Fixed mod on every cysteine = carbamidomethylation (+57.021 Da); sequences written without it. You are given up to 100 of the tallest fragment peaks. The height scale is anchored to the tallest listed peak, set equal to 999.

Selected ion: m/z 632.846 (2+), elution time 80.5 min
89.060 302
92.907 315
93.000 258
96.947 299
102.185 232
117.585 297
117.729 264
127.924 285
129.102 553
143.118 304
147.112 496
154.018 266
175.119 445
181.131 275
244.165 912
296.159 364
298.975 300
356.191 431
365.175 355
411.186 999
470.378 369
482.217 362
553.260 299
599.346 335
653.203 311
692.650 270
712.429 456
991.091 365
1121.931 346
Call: (pyro)-QALDAAINQLPK
Confidence: firm, 99%
Molecular formula: C56H93N15O18 | Calculated monoisotopic mass: 1263.6823 Da | Protein: Putative RNA polymerase sigma-E factor (Sigma-24) (NITMOv2_4588, A0A0K2GJ48) | Residues: 134-145 | Measured neutral mass: 1263.677 Da
Marked peaks: y1-H2O at 129.102 | y1 at 147.112 | y2 at 244.165 | b3 at 296.159 | internal INQ at 356.191 | b4 at 411.186 | b5 at 482.217 | b6 at 553.260 | y5 at 599.346 | y6 at 712.429

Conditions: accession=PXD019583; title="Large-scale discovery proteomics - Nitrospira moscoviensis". The specimen is from Nitrospira moscoviensis. Conditions of this sample: run type: fraction series; strain: M-1; genome: NZ_CP011801.1; material: cells; medium: NOB mineral salts medium with nitrite; setting: membrane bioreactor, steady state; extract: soluble protein fraction, high pH reversed-phase fractionated; fraction: high pH fraction 4. The enzyme used for digestion was trypsin. The instrument used was Q Exactive.